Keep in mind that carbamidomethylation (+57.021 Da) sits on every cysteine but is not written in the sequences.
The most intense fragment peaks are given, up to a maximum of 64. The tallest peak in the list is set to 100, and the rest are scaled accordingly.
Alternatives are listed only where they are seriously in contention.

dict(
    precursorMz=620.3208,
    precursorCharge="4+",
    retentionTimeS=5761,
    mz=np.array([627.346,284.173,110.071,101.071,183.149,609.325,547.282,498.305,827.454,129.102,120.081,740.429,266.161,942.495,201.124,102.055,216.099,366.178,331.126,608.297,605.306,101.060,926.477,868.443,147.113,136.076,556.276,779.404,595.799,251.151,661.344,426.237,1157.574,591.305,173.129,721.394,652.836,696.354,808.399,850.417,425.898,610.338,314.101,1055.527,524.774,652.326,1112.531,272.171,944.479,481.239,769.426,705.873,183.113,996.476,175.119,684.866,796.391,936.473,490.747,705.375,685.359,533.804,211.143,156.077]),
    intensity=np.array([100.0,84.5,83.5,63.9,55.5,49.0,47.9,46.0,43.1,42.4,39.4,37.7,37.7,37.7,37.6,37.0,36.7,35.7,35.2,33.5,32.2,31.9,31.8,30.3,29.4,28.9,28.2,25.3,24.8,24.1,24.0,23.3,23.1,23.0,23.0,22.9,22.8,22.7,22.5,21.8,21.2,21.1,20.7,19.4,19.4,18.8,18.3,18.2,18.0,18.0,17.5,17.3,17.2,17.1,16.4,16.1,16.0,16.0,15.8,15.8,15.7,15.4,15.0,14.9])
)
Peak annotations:
| m/z | ion |
|---|---|
| 627.346 | y5 |
| 284.173 | y2 |
| 110.071 | H immonium |
| 101.071 | Q immonium |
| 183.149 | PI-CO internal |
| 609.325 | y5-H2O |
| 498.305 | y4 |
| 827.454 | y7 |
| 129.102 | y1-H2O |
| 740.429 | y6 |
| 266.161 | y2-H2O |
| 942.495 | y8 |
| 201.124 | a2 |
| 102.055 | a1 |
| 216.099 | SQ internal |
| 366.178 | b3 |
| 331.126 | SQD internal |
| 608.297 | b5 |
| 926.477 | b16++ |
| 147.113 | y1 |
| 556.276 | b9++ |
| 595.799 | b10-H2O++ |
| 251.151 | HL internal |
| 661.344 | b11++ |
| 426.237 | PISQ internal |
| 1157.574 | y10 |
| 721.394 | b6 |
| 652.836 | b11-NH3++ |
| 696.354 | b12-NH3++ |
| 850.417 | b7-H2O |
| 481.239 | ETIH internal |
| 211.143 | PI internal |
Best candidate: EVHLELM[Oxidation]KDPISQDSLETIHK
Estimated confidence: 99%
Chemical formula: C107H176N28O37S
Intensity explained: 64%
Cleavages seen: 12 of 20
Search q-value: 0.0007
Source protein: Carnitine O-acetyltransferase, mitochondrial (CAT2, P32796)
Measured neutral mass: 2477.254 Da
Order taken from the database: E1-H3, L4-E5, M7-D9, P10-I11, S12-Q13, T18-I19

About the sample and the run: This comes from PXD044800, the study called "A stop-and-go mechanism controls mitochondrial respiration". The material is from Saccharomyces cerevisiae. Sample details: material: mitochondria. The digest was prepared with trypsin. Spectrometer: Orbitrap Exploris 480.